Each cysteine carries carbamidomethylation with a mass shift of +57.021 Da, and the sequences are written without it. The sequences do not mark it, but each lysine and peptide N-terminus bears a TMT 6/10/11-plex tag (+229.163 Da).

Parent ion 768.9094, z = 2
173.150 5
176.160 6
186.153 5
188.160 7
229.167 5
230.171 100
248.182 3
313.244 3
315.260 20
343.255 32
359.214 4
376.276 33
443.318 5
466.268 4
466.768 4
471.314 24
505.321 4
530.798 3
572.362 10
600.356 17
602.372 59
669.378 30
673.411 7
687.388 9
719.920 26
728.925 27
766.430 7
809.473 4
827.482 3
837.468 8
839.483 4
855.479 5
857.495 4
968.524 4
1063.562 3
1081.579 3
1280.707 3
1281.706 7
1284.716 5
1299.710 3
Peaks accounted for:
y1 +K	376.28
y2 +E	505.32
y3 +P	602.37
y4 +A	673.41
b1 +L	343.26
b2 +Q	471.31
b3 +E	600.36
y6-98	839.48
y7-98	968.52
b4-98	669.38
b5-98	766.43
b6-98	837.47
b8-98	1063.56
a1	315.26
a2	443.32
a3	572.36
precursor-98^2	719.92
intact tag	230.17
Call: LQES(ph)PAPEK (prob. 99%)
PTMs: phosphorylation on S4
Elemental formula: C59[13C]8H112N13[15N]2O23P
Precursor mass error: +2.6 ppm
Bond coverage: 7 of 8
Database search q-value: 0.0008
Taxon: Mus musculus
Observed mass: 1535.804 Da
Order not shown by the fragments: S4-P5

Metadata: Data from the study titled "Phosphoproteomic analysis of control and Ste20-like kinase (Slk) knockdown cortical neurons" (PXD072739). This sample is of Mus musculus origin. Recorded for this sample: material: cultured cortical neurons; time: 14-15 days in vitro; medium: Basal Medium Eagle with B-27, FBS, glucose, L-glutamine; extract: phosphopeptide enrichment; mixed conditions: control vector (channels 126-128C) and Slk knockdown shRNA (channels 129N-131). enzyme=trypsin. The spectra come from Q Exactive, and fragmentation was by HCD.